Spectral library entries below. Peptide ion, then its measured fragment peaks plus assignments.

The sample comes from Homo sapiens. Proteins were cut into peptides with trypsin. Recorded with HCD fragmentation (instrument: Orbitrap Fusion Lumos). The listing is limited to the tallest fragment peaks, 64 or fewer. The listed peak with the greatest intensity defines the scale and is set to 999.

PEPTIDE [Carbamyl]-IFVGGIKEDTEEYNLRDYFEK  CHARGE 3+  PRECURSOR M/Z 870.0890
157.097 (155) (b1),
178.240 (75),
178.245 (42),
219.149 (67),
233.165 (62),
240.134 (43),
258.145 (101) (y2-H2O),
261.159 (74),
276.155 (86) (y2),
304.165 (535) (b2),
403.234 (106) (b3),
423.224 (55) (y3),
460.255 (55) (b4),
517.277 (78) (b5),
586.287 (108) (y4),
624.306 (37) (y9^2+),
624.808 (57),
717.342 (38),
736.014 (53) (y18^3+),
736.348 (197),
769.371 (253),
804.374 (91),
818.394 (419),
827.971 (74),
856.089 (329),
861.887 (51),
864.420 (41) (precursor-NH3^3+),
864.749 (151),
917.403 (38),
925.906 (44) (y14^2+),
926.408 (142),
989.953 (101) (y15^2+),
990.455 (325),
1011.992 (39) (b17^2+),
1012.492 (80) (b17^2+ M+1),
1015.978 (47),
1030.967 (88),
1039.971 (40),
1046.997 (79),
1075.008 (42) (y17^2+),
1075.508 (200),
1080.501 (58),
1084.541 (62) (y8),
1089.509 (69),
1094.024 (50),
1095.013 (131) (y18-NH3^2+),
1103.517 (172) (y18^2+),
1104.019 (999),
1135.017 (40),
1144.547 (51) (y19-NH3^2+),
1153.051 (68) (y19^2+),
1153.552 (416),
1167.559 (43),
1210.576 (46),
1227.086 (184),
1232.079 (100),
1247.604 (46) (y9),
1248.601 (67) (y9 M+1),
1377.648 (43),
1606.734 (40) (y12),
1607.738 (61) (y12 M+1),
1721.763 (38) (y13),
1722.762 (46) (y13 M+1),
1851.807 (68)
Posterior probability: 0.90